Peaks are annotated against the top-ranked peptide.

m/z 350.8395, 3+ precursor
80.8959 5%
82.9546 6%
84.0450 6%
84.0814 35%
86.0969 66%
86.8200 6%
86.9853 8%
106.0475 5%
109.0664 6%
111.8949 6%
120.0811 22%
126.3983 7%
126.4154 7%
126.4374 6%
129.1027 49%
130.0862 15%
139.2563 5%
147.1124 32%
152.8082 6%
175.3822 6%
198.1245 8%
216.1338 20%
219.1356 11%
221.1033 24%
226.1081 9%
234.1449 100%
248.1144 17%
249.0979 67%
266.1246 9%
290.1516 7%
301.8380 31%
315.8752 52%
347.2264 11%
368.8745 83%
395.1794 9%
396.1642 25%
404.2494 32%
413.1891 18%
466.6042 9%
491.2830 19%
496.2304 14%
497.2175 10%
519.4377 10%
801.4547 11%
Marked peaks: [(147.1124, "y1"), (234.1449, "y2"), (347.2264, "y3"), (404.2494, "y4"), (491.2830, "y5"), (266.1246, "b2"), (413.1891, "b3"), (129.1027, "y1-H2O"), (130.0862, "y1-NH3"), (216.1338, "y2-H2O"), (248.1144, "b2-H2O"), (249.0979, "b2-NH3"), (395.1794, "b3-H2O"), (396.1642, "b3-NH3"), (496.2304, "b4-CH4SO"), (84.0450, "imm(Q-NH3)"), (84.0814, "imm(K-NH3)"), (86.0969, "imm(L/I)"), (120.0811, "imm(F)")]
Call: QHFM(ox)SGISK
Match confidence: 99%
Chemical formula: C45H71N13O14S
Calculated monoisotopic mass: 1049.4964 Da
Precursor error: +0.2 ppm
Intensity explained: 62%
Bonds covered: 7 of 8
Observed mass: 1049.497 Da
Specificity: one end was not made by the enzyme
Residues the ladder does not order: Q1-H2

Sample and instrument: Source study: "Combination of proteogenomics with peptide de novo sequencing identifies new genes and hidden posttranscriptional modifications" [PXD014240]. Sample organism: Sordaria macrospora. The sample: strain: R19027 (wild type); genotype: wild type; genome: PRJNA391581; material: mycelium; time: 7 days; medium: BMM liquid medium; method: trypsin digestion, pH 8. Proteolytic enzyme: trypsin.